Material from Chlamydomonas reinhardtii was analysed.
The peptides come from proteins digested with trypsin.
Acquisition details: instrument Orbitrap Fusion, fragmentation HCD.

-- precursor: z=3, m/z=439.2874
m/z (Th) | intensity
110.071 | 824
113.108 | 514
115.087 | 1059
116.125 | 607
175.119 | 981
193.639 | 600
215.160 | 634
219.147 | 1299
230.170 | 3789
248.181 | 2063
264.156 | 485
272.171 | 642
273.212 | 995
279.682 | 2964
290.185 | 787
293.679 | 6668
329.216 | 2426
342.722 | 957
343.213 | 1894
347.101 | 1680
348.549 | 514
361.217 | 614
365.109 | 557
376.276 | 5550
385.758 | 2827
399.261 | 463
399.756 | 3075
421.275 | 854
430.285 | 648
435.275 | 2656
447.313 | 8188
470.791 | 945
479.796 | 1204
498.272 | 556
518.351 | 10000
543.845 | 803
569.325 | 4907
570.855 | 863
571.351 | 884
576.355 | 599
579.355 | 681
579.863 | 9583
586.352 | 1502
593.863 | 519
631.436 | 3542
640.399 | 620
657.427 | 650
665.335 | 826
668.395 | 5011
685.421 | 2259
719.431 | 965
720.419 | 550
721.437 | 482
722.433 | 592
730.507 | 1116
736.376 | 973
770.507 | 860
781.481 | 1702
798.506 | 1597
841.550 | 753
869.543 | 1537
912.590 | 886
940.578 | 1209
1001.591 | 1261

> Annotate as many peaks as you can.
y1 at 376.276 | y2 at 447.313 | y3 at 518.351 | y4 at 631.436 | y5 at 730.507 | b1++ at 193.639 | b3 at 586.352 | b3++ at 293.679 | b4 at 685.421 | b4++ at 343.213 | b5 at 798.506 | b5++ at 399.756 | b6 at 869.543 | b6++ at 435.275 | b7 at 940.578 | b7++ at 470.791 | y2-NH3 at 430.285 | y6-H2O++ at 421.275 | b3-NH3 at 569.325 | b4-NH3 at 668.395 | b5-NH3 at 781.481 | a4 at 657.427 | a5 at 770.507 | a6 at 841.550 | a7 at 912.590 | intact tag at 230.170

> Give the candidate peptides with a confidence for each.
(tmt)-RAEVLAAK(tmt) (0.99)

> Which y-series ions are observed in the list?
y1, y2, y3, y4 and y5.

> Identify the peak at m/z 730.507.
At m/z 730.507: y5, corresponding to the last 5 residues (VLAAK), charge 1+.

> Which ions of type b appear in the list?
b1, b3, b4, b5, b6 and b7.

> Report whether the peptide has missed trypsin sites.
1, C-terminal to R1.